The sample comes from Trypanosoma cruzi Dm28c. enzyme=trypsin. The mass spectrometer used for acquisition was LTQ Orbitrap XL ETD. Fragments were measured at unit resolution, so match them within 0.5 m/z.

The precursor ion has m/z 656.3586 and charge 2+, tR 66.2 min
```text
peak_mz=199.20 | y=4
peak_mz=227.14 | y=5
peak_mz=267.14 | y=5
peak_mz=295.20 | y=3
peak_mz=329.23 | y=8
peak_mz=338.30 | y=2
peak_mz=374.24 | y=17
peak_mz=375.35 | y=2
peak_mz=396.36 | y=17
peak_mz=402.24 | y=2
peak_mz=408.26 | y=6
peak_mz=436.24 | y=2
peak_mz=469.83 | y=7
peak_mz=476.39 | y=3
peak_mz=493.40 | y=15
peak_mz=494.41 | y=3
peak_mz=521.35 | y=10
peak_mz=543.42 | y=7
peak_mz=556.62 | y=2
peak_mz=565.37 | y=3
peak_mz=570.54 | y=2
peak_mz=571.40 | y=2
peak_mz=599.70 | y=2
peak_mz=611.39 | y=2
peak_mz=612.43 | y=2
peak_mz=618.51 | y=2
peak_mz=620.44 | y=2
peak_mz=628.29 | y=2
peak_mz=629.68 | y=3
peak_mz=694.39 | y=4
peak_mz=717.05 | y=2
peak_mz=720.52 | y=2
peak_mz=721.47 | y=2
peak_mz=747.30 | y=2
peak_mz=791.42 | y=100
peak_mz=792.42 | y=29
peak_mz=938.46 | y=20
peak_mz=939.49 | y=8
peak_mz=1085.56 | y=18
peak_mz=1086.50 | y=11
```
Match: LLFFPEYNLR, 99%
Mods: none
Molecular formula: C65H94N14O15
Calculated monoisotopic mass: 1310.7023 Da
Precursor mass error: +0.3 ppm
Intensity explained: 83%
Bond coverage: 6 of 9
Source protein: Calpain-like cysteine peptidase (TCDM_09423, V5BEL3)
Measured neutral mass: 1310.703 Da
Order taken from the database: N8-R10
Fragment assignments:
199.20 → a2
227.14 → b2
374.24 → b3
375.35 → b3+i
396.36 → y6²⁺
402.24 → y3
469.83 → y7²⁺
493.40 → a4
521.35 → b4
543.42 → y8²⁺
565.37 → y4
618.51 → b5
694.39 → y5
791.42 → y6
792.42 → y6+i
938.46 → y7
939.49 → y7+i
1085.56 → y8
1086.50 → y8+i